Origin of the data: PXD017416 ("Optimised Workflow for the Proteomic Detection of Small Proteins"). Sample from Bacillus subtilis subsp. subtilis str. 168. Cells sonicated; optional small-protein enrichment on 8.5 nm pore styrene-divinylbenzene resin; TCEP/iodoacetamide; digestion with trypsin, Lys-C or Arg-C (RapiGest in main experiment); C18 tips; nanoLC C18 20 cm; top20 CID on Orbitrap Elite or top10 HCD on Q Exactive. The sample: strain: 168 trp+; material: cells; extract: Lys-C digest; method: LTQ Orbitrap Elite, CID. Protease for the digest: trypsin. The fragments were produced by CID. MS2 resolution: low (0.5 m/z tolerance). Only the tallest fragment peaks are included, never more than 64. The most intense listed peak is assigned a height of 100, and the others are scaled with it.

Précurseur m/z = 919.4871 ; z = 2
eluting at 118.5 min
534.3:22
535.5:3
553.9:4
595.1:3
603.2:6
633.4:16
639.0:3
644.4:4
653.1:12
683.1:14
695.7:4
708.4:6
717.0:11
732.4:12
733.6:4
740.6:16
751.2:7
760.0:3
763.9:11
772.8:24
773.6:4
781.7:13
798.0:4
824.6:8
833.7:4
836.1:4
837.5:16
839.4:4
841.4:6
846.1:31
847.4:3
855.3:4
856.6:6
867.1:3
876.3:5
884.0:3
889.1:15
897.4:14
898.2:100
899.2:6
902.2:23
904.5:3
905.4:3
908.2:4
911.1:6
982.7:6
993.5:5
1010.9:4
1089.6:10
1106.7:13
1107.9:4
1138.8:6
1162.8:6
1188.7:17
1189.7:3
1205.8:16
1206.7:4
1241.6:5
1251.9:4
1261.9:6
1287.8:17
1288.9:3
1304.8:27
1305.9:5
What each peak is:
534.3: y4
633.4: y5
732.4: y6
982.7: y8
1138.8: y9
1251.9: y10
683.1: y11²⁺
740.6: y12²⁺
856.6: b7
993.5: b8
1106.7: b9
1205.8: b10
1304.8: b11
653.1: b11²⁺
717.0: b12²⁺
781.7: b13²⁺
846.1: b14²⁺
839.4: b7-NH3
1089.6: b9-NH3
1188.7: b10-NH3
1287.8: b11-NH3
733.6: y6 isotope
1189.7: b10-NH3 isotope
1206.7: b10 isotope
1288.9: b11-NH3 isotope
1305.9: b11 isotope
Top candidate: [+43.0058]-ISDDIIRHIVVKEEE - 90%
Molecular formula: C79H132N22O28
Theoretical neutral mass: 1836.9581 Da
Share of listed intensity explained: 47%
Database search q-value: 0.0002
Protein match: Small ribosomal subunit protein bS6 (rpsF, P21468)
Location: 81-95
Protein's organism: Bacillus subtilis
Precursor neutral mass: 1836.960 Da